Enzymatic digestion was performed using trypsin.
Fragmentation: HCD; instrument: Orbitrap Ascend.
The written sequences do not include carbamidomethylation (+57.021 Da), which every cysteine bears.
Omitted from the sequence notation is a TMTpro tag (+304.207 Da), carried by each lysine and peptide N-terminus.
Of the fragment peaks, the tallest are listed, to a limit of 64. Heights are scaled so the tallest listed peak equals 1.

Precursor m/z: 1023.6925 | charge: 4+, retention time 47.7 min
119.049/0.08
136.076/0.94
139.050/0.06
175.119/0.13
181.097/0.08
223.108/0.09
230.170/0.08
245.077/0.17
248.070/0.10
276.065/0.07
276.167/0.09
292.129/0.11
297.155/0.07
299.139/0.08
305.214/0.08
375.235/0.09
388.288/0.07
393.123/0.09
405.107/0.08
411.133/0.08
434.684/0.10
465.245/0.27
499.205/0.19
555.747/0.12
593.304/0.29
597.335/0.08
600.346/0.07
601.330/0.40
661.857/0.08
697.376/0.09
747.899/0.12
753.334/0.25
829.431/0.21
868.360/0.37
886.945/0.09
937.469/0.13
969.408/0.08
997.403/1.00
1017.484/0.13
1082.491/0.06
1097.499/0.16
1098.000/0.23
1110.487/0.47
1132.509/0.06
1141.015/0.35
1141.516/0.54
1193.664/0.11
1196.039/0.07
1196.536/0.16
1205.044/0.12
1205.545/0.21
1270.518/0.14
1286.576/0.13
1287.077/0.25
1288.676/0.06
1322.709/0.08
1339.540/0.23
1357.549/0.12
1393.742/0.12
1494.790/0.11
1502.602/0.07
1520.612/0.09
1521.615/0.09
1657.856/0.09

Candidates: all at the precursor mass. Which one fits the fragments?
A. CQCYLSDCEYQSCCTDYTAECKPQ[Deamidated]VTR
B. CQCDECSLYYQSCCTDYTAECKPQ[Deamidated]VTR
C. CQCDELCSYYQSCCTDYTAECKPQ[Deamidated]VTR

C, which is CQCDELCSYYQSCCTDYTAECKPQ[Deamidated]VTR.

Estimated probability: 95%
Fragment matches: 136.076 (immonium Y), 175.119 (y_1+), 245.077 (DE internal), 248.070 (CS internal), 276.065 (CD internal), 276.167 (y_2+), 292.129 (YQ internal), 305.214 (cleaved tag), 375.235 (y_3+), 393.123 (CSY-H2O internal), 405.107 (CDE internal), 411.133 (CSY internal), 465.245 (b_1+), 593.304 (b_2+), 597.335 (y_7++), 601.330 (y_5+), 661.857 (y_8++), 697.376 (y_9++), 747.899 (y_10++), 753.334 (b_3+), 829.431 (y_11++), 868.360 (b_4+), 886.945 (y_12++), 937.469 (y_13++), 969.408 (a_5+), 997.403 (b_5+), 1017.484 (y_14++), 1082.491 (a_6+), 1097.499 (y_15++), 1098.000 (y_15++ iso1), 1110.487 (b_6+), 1132.509 (y_16-NH3++), 1141.015 (y_16++), 1141.516 (y_16++ iso1), 1193.664 (y_7+), 1196.039 (y_17-H2O++), 1196.536 (y_17-NH3++), 1205.044 (y_17++), 1205.545 (y_17++ iso1), 1270.518 (b_7+), 1286.576 (y_18++), 1287.077 (y_18++ iso1), 1322.709 (y_8+), 1339.540 (b_8-H2O+), 1357.549 (b_8+), 1393.742 (y_9+), 1494.790 (y_10+), 1502.602 (b_9-H2O+), 1520.612 (b_9+), 1521.615 (b_9+ iso1), 1657.856 (y_11+)